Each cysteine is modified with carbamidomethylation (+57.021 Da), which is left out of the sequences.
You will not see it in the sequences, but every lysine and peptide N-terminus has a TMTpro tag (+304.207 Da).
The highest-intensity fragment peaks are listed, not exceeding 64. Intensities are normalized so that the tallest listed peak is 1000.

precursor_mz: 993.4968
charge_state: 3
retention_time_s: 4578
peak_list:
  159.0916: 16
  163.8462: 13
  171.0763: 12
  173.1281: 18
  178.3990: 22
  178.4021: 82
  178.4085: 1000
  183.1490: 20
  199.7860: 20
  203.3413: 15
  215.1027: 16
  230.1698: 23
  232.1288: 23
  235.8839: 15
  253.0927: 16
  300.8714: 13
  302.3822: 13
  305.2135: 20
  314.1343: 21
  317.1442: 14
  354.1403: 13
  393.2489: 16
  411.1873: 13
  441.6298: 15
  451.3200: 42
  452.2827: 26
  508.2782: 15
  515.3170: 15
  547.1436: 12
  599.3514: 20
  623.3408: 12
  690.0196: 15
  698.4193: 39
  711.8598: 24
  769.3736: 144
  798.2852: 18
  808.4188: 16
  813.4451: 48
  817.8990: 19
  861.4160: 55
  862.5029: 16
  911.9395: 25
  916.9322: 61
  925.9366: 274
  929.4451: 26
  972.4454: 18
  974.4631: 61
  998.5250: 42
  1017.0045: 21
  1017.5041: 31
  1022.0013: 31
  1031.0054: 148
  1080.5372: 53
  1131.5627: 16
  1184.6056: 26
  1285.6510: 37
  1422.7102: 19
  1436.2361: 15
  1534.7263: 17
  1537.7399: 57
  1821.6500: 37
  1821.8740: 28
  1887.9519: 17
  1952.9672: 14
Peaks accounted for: 232.1288 y(2) +VN, 452.2827 b(1) +F, 599.3514 b(2) +F, 698.4193 b(3) +V, 813.4451 b(4) +D, 998.5250 b(6) +GQ, 1184.6056 b(7) +W, 1285.6510 b(8) +T, 1422.7102 b(9) +H, 711.8598 b(9)++, 1537.7399 b(10) +D, 769.3736 b(10)++, 817.8990 b(11)++ +P, 861.4160 b(12)++ +S, 925.9366 b(13)++ +E, 974.4631 b(14)++ +P, 1031.0054 b(15)++ +I, 1080.5372 b(16)++ +V, 215.1027 y(2)-NH3, 916.9322 b(13)-H2O++, 1022.0013 b(15)-H2O++, 253.0927 HD internal, 314.1343 PSE internal, 317.1442 TSQ internal, 354.1403 THD internal, 411.1873 PSEP internal, 623.3408 PSEPIV internal, 159.0916 imm W, 305.2135 whole tag
Candidates, best first:
1. FFVDGQWTHDPSEPIVTSQLGTVN [99%]
PTMs: only the fixed ones | Elemental formula: C129[13C]7H201N31[15N]2O42 | Matched intensity: 44% | Cleavages seen: 16 of 23 | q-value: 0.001 | Measured neutral mass: 2977.469 Da | Peptide ends: one end was not made by the enzyme

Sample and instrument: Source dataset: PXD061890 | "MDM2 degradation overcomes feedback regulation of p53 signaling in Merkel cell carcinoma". This sample is of Homo sapiens origin. The digest was prepared with trypsin. Instrument: Orbitrap Fusion Lumos; fragmentation: HCD.